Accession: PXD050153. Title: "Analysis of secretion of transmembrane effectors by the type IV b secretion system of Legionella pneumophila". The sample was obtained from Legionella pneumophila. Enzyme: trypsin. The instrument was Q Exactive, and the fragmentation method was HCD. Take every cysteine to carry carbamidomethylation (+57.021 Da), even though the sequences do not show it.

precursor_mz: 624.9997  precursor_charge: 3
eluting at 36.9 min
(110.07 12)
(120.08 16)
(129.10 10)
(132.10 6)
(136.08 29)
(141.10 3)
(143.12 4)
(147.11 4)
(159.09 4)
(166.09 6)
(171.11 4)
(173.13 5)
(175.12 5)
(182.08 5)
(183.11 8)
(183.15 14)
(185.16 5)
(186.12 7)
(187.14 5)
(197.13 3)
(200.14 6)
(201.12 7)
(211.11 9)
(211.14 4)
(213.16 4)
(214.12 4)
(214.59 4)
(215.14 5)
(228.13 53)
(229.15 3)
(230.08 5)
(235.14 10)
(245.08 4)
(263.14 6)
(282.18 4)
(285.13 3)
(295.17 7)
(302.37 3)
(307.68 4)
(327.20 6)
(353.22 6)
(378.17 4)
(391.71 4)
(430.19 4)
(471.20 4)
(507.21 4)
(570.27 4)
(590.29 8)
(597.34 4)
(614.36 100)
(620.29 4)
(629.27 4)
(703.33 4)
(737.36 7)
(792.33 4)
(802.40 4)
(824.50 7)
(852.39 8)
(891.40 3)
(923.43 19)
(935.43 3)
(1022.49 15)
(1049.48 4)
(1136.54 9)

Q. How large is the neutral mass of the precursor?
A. 1871.977 Da, found by subtracting 1.00728 from the m/z and multiplying the difference by 3.

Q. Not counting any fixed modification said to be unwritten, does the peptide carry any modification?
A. No modification to report.

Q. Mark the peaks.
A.
175.12: y1
614.36: y5
307.68: y5^2
824.50: y7
263.14: b2
378.17: b3
507.21: b4
620.29: b5
935.43: b8
1049.48: b9
597.34: y5-17
703.33: b6-18
802.40: b7-18
235.14: a2
430.19: internal TVDN
136.08: Imm-Y

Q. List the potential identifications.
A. VYDEITVDNPIPLTQR, probability 0.90

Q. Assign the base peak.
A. m/z 614.36: y5, the last 5 residues (PLTQR), charge 1+.

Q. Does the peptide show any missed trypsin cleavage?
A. No site was missed.

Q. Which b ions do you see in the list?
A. b2, b3, b4, b5, b8 and b9.